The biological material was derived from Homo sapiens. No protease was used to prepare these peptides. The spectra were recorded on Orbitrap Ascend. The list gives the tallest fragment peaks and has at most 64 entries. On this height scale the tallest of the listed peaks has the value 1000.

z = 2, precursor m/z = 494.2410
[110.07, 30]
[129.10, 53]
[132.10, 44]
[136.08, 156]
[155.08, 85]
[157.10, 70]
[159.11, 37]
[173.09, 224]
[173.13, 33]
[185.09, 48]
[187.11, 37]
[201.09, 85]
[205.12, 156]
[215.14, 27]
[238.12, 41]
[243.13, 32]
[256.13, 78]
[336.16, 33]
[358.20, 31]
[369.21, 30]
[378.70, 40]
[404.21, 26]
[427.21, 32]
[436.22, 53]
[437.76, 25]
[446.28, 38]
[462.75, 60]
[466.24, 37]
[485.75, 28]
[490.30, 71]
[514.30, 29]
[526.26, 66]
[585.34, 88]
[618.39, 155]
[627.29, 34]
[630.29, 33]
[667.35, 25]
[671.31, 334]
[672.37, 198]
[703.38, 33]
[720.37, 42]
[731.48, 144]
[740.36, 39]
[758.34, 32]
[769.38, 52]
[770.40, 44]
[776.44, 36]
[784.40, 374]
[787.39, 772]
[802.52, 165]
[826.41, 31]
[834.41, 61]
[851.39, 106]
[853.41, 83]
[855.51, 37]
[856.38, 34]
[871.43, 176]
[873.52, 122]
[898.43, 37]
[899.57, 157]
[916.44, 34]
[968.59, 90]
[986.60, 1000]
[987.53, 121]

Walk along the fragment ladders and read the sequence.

At charge 2+, a precursor m/z of 494.2410 gives a neutral mass of 986.467 Da.

y ladder, read from the C-terminal end, beginning with water plus a proton (19.018):
y1 132.10: +113.08 = L/I
y3 358.20: +226.10 = possibly E + P
y4 514.30: +156.10 = R
y5 585.34: +71.04 = A
y6 672.37: +87.03 = S
y7 787.39: +115.02 = D
y8 916.44: +129.05 = E
Delta (MH+ - last y): 71.03 = A

b series read N-terminus first; origin at a proton (1.007):
b2 201.09: +200.08 = possibly A + E
b? 630.29: +429.20 = a gap (residues unknown)
b? 856.38: +226.09 = possibly E + P
From the last b ion up to MH+ less water: 113.08 = L/I

Partial sequence: AEDSAR{226.09}L. I and L are not distinguished.

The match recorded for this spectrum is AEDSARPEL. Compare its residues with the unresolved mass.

Gap 226.09 -> PE (226.095)
The whole peptide comes to 986.467 Da, against 986.467 measured.

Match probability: 99%
Fragment matches:
  132.10 y(1)
  173.09 a(2)
  201.09 b(2)
  243.13 y(2)-H2O
  358.20 y(3)
  514.30 y(4)
  585.34 y(5)
  630.29 b(6)
  672.37 y(6)
  769.38 y(7)-H2O
  787.39 y(7)
  856.38 b(8)
  898.43 y(8)-H2O
  916.44 y(8)
Probably mixed in: SPALKTTRL [z=2] - b(2) 185.09, b(3) 256.13, b(4) 369.21, y(4) 490.30, y(5) 618.39, y(6) 731.48, y(7) 802.52, b(8) 855.51, y(8) 899.57